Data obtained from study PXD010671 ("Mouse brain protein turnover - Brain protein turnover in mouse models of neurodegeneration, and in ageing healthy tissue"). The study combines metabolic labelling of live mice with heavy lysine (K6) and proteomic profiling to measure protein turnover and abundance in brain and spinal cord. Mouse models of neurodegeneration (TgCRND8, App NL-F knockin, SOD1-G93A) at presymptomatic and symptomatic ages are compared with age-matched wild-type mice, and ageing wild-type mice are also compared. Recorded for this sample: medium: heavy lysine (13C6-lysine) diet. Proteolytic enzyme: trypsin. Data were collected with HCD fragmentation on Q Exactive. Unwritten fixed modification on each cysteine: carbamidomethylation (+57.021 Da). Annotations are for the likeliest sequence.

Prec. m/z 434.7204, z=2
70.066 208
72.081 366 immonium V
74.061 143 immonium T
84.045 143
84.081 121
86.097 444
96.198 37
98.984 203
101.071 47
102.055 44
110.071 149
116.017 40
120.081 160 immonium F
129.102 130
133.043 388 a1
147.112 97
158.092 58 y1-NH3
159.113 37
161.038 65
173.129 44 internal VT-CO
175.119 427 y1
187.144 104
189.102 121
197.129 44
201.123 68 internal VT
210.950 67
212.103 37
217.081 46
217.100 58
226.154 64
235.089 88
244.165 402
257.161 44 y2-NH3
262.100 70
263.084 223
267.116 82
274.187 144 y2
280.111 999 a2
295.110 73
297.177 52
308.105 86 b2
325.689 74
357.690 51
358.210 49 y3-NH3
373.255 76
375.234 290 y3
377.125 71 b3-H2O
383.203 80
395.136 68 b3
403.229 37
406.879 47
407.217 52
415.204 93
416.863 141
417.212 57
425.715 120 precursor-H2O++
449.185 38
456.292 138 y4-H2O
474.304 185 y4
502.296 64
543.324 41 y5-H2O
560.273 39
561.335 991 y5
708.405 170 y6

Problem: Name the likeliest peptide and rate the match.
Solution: CFSVTVR (prob. 99%)

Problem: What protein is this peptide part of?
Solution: Early endosome antigen 1 (Eea1, Q8BL66), residues 1364 to 1370.

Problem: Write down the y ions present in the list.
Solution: y1, y2, y3, y4, y5 and y6.